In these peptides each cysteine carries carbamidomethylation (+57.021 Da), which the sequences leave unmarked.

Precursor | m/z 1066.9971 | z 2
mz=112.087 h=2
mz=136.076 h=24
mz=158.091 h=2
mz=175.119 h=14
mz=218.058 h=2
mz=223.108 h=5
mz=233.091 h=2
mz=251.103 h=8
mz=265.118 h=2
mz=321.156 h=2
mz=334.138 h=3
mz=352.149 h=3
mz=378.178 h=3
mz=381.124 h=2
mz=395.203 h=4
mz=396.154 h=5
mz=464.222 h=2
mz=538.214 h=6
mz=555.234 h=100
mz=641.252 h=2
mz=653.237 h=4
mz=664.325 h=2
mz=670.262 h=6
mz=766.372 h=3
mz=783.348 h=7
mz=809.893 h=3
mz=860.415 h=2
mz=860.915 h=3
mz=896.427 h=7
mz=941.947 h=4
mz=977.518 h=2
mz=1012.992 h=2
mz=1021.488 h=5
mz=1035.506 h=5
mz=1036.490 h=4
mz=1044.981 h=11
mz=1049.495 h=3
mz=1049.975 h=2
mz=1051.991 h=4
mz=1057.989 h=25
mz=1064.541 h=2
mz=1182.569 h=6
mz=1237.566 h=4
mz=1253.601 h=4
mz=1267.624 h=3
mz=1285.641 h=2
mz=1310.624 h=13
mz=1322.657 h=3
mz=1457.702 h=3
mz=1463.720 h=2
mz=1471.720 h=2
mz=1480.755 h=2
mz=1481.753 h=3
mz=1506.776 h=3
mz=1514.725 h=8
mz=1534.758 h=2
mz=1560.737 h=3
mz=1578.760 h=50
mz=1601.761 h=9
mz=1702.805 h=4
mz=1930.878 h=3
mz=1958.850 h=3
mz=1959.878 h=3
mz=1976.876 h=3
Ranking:
1. YSYTSGFGAFRILDCGYR - 99%
Modifications: only the fixed ones
Elemental formula: C97H137N25O28S
Precursor mass error: +0.5 ppm
Matched intensity: 84%
Precursor neutral mass: 2131.980 Da
Identified fragments:
175.119,y1+
395.203,y3+
555.234,y4+
670.262,y5+
783.348,y6+
896.427,y7+
664.325,y11++
766.372,y13++
809.893,y14++
860.415,y15++
941.947,y16++
251.103,b2+
1237.566,b11+
1463.720,b13+
1578.760,b14+
158.091,y1-NH3+
321.156,y2-NH3+
378.178,y3-NH3+
538.214,y4-NH3+
653.237,y5-NH3+
1035.506,y8-NH3+
1182.569,y9-NH3+
1253.601,y10-NH3+
1310.624,y11-NH3+
1457.702,y12-NH3+
1514.725,y13-NH3+
1601.761,y14-NH3+
1702.805,y15-NH3+
233.091,b2-H2O+
396.154,b3-H2O+
641.252,b6-H2O+
1560.737,b14-H2O+
223.108,a2+
1057.989,prec-H2O++
218.058,internal CG
265.118,internal YT
334.138,internal SYT-H2O
352.149,internal SYT
381.124,internal CGY
112.087,imm(R-NH3)
136.076,imm(Y)
860.915,y15++ 13C

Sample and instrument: Sample conditions: run type: standard. Ion dissociation was performed by HCD. Source: synthetic peptides.